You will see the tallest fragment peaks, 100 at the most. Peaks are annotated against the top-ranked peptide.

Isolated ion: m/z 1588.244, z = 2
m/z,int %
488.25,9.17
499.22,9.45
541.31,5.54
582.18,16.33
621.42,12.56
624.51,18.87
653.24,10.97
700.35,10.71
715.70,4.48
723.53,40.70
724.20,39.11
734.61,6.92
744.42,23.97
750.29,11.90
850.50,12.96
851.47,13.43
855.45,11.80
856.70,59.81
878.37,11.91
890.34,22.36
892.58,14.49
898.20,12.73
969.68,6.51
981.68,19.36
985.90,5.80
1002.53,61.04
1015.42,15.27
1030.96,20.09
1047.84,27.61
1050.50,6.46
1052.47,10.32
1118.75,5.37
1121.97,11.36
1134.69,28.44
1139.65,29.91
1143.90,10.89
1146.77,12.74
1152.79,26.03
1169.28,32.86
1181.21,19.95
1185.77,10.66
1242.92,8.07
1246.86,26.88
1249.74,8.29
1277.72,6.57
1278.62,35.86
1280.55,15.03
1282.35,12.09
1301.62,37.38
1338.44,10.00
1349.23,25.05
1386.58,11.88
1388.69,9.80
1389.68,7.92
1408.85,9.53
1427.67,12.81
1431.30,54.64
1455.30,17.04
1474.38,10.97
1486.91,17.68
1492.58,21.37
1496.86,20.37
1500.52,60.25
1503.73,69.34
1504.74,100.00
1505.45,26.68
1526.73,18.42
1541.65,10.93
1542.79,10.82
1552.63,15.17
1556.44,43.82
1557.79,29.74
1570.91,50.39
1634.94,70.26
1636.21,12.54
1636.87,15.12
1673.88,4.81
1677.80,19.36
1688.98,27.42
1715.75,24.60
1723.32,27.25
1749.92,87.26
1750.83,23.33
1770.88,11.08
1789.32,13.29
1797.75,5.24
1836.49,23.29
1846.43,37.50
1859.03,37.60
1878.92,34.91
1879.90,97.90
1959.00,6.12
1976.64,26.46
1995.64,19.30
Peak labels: y5 at 723.53 | y6 +Q at 851.47 | y10 at 1278.62 | y12 +PQ at 1503.73 | y13 +M at 1634.94 | y14 +D at 1749.92 | y15 +E at 1878.92 | y18²⁺ +IMY at 1143.90 | b8 at 890.34 | b10 +IM at 1134.69 | b13 +YED at 1541.65 | y9-H2O at 1146.77 | y11-H2O at 1388.69 | y12-NH3 at 1486.91 | b5-H2O at 499.22 | b7-NH3 at 744.42 | b11-NH3 at 1280.55 | b12-H2O at 1408.85 | b16-H2O at 1879.90 | b13 isotope at 1542.79 | y14 isotope at 1750.83
Assignment: QTVTSLMEIMYEDMPQNLAEQYEIYK(+8)
ID confidence: 0.90
Chemical formula: C133[13C]6H215N29[15N]2O47S3; Calculated monoisotopic mass: 3174.4691 Da; Intensity explained: 30%; Backbone bonds with an ion: 9 of 25; Taxon: Staphylococcus aureus; Measured neutral mass: 3174.473 Da

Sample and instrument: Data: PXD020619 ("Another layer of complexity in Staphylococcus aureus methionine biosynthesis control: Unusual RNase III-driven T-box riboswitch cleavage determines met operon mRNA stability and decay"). Taxon: Staphylococcus aureus subsp. aureus str. Newman. Enzyme used for proteolysis: trypsin. The spectra were recorded with CID fragmentation. Fragment m/z values are accurate only to about 0.5.